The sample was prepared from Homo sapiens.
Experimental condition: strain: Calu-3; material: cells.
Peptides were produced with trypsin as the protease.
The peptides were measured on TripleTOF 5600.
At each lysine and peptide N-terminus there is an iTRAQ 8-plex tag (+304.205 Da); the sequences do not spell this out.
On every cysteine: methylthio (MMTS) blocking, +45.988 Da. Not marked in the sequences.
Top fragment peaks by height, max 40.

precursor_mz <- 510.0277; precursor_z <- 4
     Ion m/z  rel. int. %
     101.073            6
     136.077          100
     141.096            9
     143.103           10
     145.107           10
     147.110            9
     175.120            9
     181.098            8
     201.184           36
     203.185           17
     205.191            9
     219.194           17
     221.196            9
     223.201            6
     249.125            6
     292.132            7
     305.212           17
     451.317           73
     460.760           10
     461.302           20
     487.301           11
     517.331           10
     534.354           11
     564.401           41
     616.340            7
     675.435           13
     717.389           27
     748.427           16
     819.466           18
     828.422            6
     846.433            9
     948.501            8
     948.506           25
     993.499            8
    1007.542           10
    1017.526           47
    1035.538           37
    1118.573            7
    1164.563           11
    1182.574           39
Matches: {"SRAEAESM(ox)YQIK": 0.99}
Formula: C73[13C]14H145N23[15N]2O28S | Precursor error: -0.2 ppm | Cleavages seen: 7 of 11 | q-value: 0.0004 | Protein's organism: Homo sapiens
Labelled peaks:
  101.073 Imm-Q
  136.077 Imm-Y
  305.212 tag ion
  451.317 y1
  564.401 y2
  675.435 y3-NH3
  748.427 b4
  819.466 b5
  948.506 b6
  1007.542 a7
  1017.526 b7-H2O
  1035.538 b7
  1118.573 b8-CH4SO
  1164.563 b8-H2O
  1182.574 b8